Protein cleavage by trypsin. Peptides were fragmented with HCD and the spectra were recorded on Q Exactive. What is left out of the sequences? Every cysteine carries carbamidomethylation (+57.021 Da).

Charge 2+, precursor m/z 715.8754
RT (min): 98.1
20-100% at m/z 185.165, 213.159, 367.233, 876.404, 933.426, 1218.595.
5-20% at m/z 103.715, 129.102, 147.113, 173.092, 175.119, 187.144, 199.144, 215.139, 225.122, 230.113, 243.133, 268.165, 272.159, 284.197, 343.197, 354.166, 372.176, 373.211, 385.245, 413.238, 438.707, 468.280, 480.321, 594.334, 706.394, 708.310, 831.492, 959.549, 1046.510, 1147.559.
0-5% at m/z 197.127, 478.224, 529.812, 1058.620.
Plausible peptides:
1) IVATIGPATESSER: 99%
PTMs: none | Elemental formula: C60H103N17O23 | Calculated monoisotopic mass: 1429.7413 Da | Mass error: -3.5 ppm | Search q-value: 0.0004 | Observed mass: 1429.736 Da
Peak annotations: AT internal (173.09); y1 (175.12); a2 (185.17); TI-CO internal (187.14); TI-H2O internal (197.13); b2 (213.16); TI internal (215.14); IGP internal (268.17); VAT internal (272.16); b3 (284.20); ATIG internal (343.20); b4-H2O (367.23); b4 (385.25); y8²⁺ (438.71); y4 (478.22); b5-H2O (480.32); y6 (708.31); y8 (876.40); y9 (933.43); y10 (1046.51); y11 (1147.56); y12 (1218.60)